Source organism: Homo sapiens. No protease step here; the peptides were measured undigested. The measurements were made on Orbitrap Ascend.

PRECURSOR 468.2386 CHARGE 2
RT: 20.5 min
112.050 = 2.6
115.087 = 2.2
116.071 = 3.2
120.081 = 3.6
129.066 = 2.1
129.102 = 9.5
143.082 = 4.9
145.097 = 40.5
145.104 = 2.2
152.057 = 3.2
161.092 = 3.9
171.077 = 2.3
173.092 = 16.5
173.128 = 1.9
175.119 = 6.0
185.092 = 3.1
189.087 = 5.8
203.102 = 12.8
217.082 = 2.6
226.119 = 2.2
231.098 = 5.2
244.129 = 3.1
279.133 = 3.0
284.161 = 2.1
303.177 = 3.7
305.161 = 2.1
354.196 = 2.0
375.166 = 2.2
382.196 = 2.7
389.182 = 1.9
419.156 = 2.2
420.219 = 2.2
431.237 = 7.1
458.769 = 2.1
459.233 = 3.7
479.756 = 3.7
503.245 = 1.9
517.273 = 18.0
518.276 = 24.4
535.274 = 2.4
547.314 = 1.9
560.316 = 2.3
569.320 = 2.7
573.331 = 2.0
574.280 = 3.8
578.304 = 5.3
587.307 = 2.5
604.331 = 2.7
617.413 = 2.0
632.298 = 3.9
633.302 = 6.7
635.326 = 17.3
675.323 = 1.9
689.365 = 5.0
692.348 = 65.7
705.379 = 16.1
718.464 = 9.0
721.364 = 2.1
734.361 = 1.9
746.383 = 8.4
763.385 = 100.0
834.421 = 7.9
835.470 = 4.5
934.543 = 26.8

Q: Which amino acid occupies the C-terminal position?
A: R = arginine.

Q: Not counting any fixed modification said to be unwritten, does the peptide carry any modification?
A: Modifications to report: none.

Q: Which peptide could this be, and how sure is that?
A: TAAGGFQQR
Certainty: almost certain

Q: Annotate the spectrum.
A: {"115.087": "AA-CO internal", "120.081": "Imm-F", "129.066": "AG internal", "143.082": "AA internal", "145.097": "a2", "173.092": "b2", "175.119": "y1", "226.119": "b3-H2O", "244.129": "b3", "303.177": "y2", "382.196": "y7^2", "431.237": "y3", "459.233": "prec-H2O^2", "578.304": "y4", "633.302": "b7", "635.326": "y5", "675.323": "y6-NH3", "692.348": "y6", "763.385": "y7", "834.421": "y8"}

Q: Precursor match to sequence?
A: +0.6 ppm, based on a calculated m/z of 468.2383.

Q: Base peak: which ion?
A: Ion y7 is the peak at m/z 763.385: the last 7 residues (AGGFQQR), charge 1+.